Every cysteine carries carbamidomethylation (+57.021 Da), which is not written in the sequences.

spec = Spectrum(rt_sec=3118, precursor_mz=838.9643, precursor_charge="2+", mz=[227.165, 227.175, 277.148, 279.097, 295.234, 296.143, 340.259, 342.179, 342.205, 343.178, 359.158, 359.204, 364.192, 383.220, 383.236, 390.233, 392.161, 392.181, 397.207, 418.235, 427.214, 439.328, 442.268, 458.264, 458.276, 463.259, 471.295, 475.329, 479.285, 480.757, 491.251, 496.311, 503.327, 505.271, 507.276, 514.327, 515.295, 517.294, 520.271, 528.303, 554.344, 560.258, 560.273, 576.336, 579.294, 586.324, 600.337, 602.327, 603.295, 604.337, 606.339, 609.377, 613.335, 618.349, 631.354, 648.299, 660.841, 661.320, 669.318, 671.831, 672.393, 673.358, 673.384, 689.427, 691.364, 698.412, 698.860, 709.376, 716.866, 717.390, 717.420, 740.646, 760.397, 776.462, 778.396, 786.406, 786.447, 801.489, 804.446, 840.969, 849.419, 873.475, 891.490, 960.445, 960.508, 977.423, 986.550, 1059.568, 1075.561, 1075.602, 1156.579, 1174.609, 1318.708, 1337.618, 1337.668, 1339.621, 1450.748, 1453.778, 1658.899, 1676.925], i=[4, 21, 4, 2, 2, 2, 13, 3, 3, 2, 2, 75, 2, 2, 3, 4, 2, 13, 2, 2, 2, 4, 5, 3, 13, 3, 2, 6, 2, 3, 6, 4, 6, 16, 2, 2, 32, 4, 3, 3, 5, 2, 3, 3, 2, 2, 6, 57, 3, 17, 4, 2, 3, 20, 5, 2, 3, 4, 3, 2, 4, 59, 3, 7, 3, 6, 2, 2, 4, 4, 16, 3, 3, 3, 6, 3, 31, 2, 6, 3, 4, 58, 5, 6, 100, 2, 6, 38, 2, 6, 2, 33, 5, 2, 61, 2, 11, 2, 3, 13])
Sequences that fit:
* GTNVITSLSSVLRDSK | favoured, 80%
Observed mass: 1675.914 Da
Peak assignments:
m/z 505.271: y4
m/z 586.324: b6
m/z 600.337: y5-H2O
m/z 618.349: y5
m/z 673.358: b7
m/z 717.420: y6
m/z 786.447: b8
m/z 804.446: y7
m/z 873.475: b9
m/z 891.490: y8
m/z 960.508: b10
m/z 986.550: y9-H2O
m/z 1059.568: b11
m/z 1676.925: precursor

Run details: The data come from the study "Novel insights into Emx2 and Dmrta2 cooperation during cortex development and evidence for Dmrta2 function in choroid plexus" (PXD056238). The origin of the sample is Mus musculus. Proteolysis was carried out with trypsin. Spectra from timsTOF Pro.